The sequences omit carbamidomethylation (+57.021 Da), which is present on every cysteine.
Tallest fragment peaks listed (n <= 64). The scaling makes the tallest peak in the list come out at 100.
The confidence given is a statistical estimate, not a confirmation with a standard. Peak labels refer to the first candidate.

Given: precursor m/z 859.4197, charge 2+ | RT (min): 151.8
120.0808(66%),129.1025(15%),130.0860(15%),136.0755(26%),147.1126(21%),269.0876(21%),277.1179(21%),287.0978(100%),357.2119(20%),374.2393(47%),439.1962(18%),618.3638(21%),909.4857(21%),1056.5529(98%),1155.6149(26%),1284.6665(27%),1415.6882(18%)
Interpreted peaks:
| m/z | ion |
|---|---|
| 120.0808 | immonium F |
| 129.1025 | y1-H2O+ |
| 130.0860 | y1-NH3+ |
| 136.0755 | immonium Y |
| 147.1126 | y1+ |
| 269.0876 | b3-H2O+ |
| 277.1179 | int(FE) |
| 287.0978 | b3+ |
| 357.2119 | y3-NH3+ |
| 374.2393 | y3+ |
| 439.1962 | int(FYQ) |
| 618.3638 | y5+ |
| 909.4857 | y7+ |
| 1056.5529 | y8+ |
| 1155.6149 | y9+ |
| 1284.6665 | y10+ |
Candidate sequences:
1. DGNFEVFYQMLNLK, probability 99%
PTMs: none | Precursor mass error: +3.9 ppm | Intensity explained: 97% | Backbone bonds with an ion: 8 of 13 | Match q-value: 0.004 | Order taken from the database: D1-N3, Y8-Q9, M10-L11, N12-L13

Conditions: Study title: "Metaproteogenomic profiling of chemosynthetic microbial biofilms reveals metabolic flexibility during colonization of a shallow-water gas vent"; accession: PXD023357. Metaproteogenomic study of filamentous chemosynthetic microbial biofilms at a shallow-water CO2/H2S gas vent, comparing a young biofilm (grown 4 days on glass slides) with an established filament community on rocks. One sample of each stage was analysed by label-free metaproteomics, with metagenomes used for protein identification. Digestion of the proteins employed trypsin.